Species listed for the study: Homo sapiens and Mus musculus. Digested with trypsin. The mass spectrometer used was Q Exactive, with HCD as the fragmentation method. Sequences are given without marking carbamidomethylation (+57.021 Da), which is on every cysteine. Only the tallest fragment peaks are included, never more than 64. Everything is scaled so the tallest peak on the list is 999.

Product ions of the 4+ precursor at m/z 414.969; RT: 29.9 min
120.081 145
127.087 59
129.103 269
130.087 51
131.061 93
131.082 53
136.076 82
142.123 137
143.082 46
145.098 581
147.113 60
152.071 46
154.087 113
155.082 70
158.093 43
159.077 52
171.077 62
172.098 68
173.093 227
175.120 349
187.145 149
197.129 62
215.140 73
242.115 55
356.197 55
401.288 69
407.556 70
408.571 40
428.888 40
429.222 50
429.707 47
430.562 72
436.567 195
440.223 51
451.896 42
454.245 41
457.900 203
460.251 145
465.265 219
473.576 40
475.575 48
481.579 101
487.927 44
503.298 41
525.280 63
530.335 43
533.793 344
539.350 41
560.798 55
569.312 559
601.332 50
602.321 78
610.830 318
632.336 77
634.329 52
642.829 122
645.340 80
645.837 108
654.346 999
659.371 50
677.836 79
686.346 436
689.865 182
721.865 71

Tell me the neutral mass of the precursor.
The value is 1655.847 Da, the product of (m/z − 1.00728) and 4.

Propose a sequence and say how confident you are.
#1 ITASM(+15.99)AHNREELLR: 0.99

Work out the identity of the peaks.
654.346 (y11-CH4SO²⁺), 569.312 (y9²⁺), 686.346 (y11²⁺), 175.120 (y1), 533.793 (y8²⁺), 610.830 (y10-CH4SO²⁺), 465.265 (y7²⁺), 457.900 (y11³⁺), 689.865 (y12-CH4SO²⁺), 187.145 (a2), 642.829 (y10²⁺), 481.579 (y12³⁺), 677.836 (y11-NH3²⁺), 215.140 (b2), 721.865 (y12²⁺), 401.288 (y3), 525.280 (y8-NH3²⁺), 197.129 (b2-H2O), 356.197 (y8³⁺), 560.798 (y9-NH3²⁺), 659.371 (y5), 429.222 (y10³⁺ isotope), 530.335 (y4), 158.093 (y1-NH3), 428.888 (y10³⁺)